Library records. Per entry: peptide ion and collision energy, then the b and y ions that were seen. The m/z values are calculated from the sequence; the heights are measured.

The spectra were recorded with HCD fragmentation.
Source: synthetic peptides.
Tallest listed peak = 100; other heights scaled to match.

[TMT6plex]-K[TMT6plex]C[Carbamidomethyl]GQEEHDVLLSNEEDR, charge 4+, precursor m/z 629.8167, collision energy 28
- 481.575 | 100 b8³⁺
- 514.598 | 75 b9³⁺
- 552.292 | 52 b10³⁺
- 749.306 | 36 y6
- 862.390 | 28 y7
- 975.474 | 16 y8
- 595.816 | 12 b6²⁺
- 721.859 | 12 b8²⁺
- 589.987 | 11 b11³⁺
- 662.274 | 11 y5
- 443.232 | 9 b7³⁺
- 531.294 | 8 b5²⁺
- 771.393 | 8 b9²⁺
- 827.935 | 7 b10²⁺
- 175.119 | 6 y1
- 664.345 | 6 b7²⁺
- 1074.543 | 5 y9
- 548.231 | 4 y4
- 290.146 | 3 y2
- 419.188 | 3 y3
- 618.998 | 3 b12³⁺
- 728.339 | 3 y12²⁺
- 431.699 | 2 y7²⁺
- 587.428 | 2 b1
- 1189.570 | 2 y10
- 488.241 | 1 y8²⁺
- 657.012 | 1 b13³⁺
- 663.818 | 1 y11²⁺
- 781.383 | 1 b16³⁺

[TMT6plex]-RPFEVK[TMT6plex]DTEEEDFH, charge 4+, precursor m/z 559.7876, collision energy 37
- 645.335 | 100 b12³⁺
- 156.077 | 76 y1
- 444.268 | 38 b7³⁺
- 303.145 | 24 y2
- 563.979 | 13 b10³⁺
- 606.993 | 12 b11³⁺
- 967.499 | 11 b12²⁺
- 694.358 | 8 b13³⁺
- 520.964 | 7 b9³⁺
- 665.898 | 7 b7²⁺
- 380.221 | 5 b4²⁺
- 386.271 | 3 b1
- 193.639 | 2 b1²⁺
- 418.172 | 2 y3
- 477.950 | 2 b8³⁺
- 780.943 | 2 b9²⁺
- 909.986 | 2 b11²⁺
- 315.700 | 1 b3²⁺
- 608.384 | 1 b6²⁺
- 759.435 | 1 b4
- 845.464 | 1 b10²⁺
- 906.348 | 1 y7

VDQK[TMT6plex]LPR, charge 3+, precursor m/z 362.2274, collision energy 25
- 493.303 | 100 y6²⁺
- 435.790 | 49 y5²⁺
- 371.760 | 15 y4²⁺
- 272.172 | 11 y2
- 385.256 | 10 y3
- 175.119 | 9 y1
- 215.103 | 7 b2
- 350.713 | 3 b4²⁺

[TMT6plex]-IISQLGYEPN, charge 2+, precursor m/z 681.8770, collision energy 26
- 1133.640 | 100 b8
- 230.114 | 96 y2
- 841.534 | 24 b6
- 1004.598 | 22 b7
- 784.513 | 12 b5
- 671.429 | 10 b4
- 133.061 | 8 y1
- 456.338 | 4 b2
- 359.156 | 3 y3
- 343.254 | 2 b1
- 543.370 | 1 b3

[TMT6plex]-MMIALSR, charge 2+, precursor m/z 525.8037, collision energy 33
- 175.119 | 100 y1
- 676.372 | 81 b4
- 605.335 | 41 b3
- 789.456 | 40 b5
- 361.211 | 38 b1
- 492.251 | 38 b2
- 690.397 | 33 y6
- 876.488 | 22 b6
- 559.356 | 18 y5
- 446.272 | 12 y4
- 262.151 | 10 y2
- 375.235 | 4 y3

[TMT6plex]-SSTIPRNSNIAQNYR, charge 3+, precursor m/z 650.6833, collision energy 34
- 650.365 | 100 b10²⁺
- 618.366 | 31 b4
- 175.119 | 19 y1
- 505.282 | 19 b3
- 685.883 | 19 b11²⁺
- 749.912 | 19 b12²⁺
- 806.934 | 19 b13²⁺
- 436.264 | 12 b6²⁺
- 593.823 | 12 b9²⁺
- 666.842 | 6 y11²⁺
- 817.424 | 6 y14²⁺
- 888.466 | 6 b14²⁺
- 1079.523 | 6 y9